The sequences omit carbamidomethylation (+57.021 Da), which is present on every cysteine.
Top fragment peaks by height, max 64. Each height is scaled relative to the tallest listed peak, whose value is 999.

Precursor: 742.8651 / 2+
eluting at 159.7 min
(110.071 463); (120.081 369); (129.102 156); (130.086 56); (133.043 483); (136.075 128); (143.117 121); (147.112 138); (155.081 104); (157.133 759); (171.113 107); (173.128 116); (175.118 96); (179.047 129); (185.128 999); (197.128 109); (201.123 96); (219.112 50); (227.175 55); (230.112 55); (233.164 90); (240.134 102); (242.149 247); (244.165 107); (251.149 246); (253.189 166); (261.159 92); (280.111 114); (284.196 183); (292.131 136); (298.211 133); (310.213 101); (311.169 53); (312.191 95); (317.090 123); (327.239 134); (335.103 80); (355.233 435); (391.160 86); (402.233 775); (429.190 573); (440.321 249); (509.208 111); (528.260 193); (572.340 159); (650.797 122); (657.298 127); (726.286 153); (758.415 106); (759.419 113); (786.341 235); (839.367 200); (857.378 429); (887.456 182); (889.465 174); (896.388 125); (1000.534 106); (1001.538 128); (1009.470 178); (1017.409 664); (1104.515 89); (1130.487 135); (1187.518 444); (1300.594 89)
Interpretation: ALLGLCAEEVHLC
Confidence: 0.99
Chemical formula: C63H105N17O20S2 | Theoretical neutral mass: 1483.7163 Da | Precursor mass error: -0.5 ppm | Share of listed intensity explained: 58% | Backbone bonds with an ion: 11 of 12 | Precursor neutral mass: 1483.716 Da
Explained peaks: 179.047 = y1, 292.131 = y2, 429.190 = y3, 528.260 = y4, 657.298 = y5, 786.341 = y6, 857.378 = y7, 1017.409 = y8, 509.208 = y8^2+, 1130.487 = y9, 1187.518 = y10, 1300.594 = y11, 650.797 = y11^2+, 185.128 = b2, 298.211 = b3, 355.233 = b4, 839.367 = y7-18, 157.133 = a2, 327.239 = a4, 143.117 = int(LG-28), 171.113 = int(LG), 227.175 = int(LL), 251.149 = int(HL), 284.196 = int(LLG), 110.071 = imm H, 133.043 = imm C(cam)

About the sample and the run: Sample: Homo sapiens. Sample conditions: strain: K562; treatment: none (nuclear proteome); extract: nuclear extract, FASP digest; method: label-free, SAX fractionation; fraction: SAX pH 6. The fragments were produced by HCD.